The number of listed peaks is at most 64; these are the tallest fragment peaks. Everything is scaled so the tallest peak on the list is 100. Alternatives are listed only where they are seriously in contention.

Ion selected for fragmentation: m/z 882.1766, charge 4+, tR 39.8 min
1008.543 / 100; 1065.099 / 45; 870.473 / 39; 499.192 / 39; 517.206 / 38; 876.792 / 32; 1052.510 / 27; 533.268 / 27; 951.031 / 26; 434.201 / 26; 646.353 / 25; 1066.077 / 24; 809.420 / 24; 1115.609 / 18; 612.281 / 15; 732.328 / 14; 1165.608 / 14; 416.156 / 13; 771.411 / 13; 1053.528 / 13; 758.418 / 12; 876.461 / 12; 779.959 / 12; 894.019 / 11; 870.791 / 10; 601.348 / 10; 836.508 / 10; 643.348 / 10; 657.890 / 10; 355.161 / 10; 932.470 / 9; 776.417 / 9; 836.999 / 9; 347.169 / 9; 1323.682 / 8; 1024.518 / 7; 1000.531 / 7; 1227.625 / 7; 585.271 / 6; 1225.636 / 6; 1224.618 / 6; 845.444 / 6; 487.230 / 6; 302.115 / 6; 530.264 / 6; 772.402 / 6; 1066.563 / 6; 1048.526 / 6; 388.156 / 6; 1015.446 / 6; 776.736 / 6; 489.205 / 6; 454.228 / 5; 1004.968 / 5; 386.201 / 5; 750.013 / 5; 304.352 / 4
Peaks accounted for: y3 +DGR 347.169 | y4 +S 434.201 | y5 +V 533.268 | y6 +L 646.353 | y7 +Y 809.420 | y9 +GW 1052.510 | y10 +L 1165.608 | b5 530.264 | b6 +I 643.348 | b7 +Q 771.411 | b8 +V 870.473 | b12 1224.618 | b13 +V 1323.682 | int(PAGE) 355.161 | int(PAGEV) 454.228
Call: LVMEGIQVPAGEVYDATEASNGELGWYLVSDGR 90%
Mods: none
Molecular formula: C155H237N39O53S
Calculated monoisotopic mass: 3524.6770 Da
Error: +0.1 ppm
Intensity explained: 29%
Bond coverage: 13 of 32
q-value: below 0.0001
Taxon: Myxococcus xanthus
Precursor neutral mass: 3524.677 Da
Order not shown by the fragments: L1-G5, P9-E12, Y14-E23, G25-W26, D31-R33

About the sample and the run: The sample was sourced from Myxococcus xanthus DK 1622. Recorded for this sample: strain: DK1622 background; material: cells. Enzymatic digestion was performed using trypsin. Mass spectrometer Orbitrap Exploris 480, fragmentation HCD.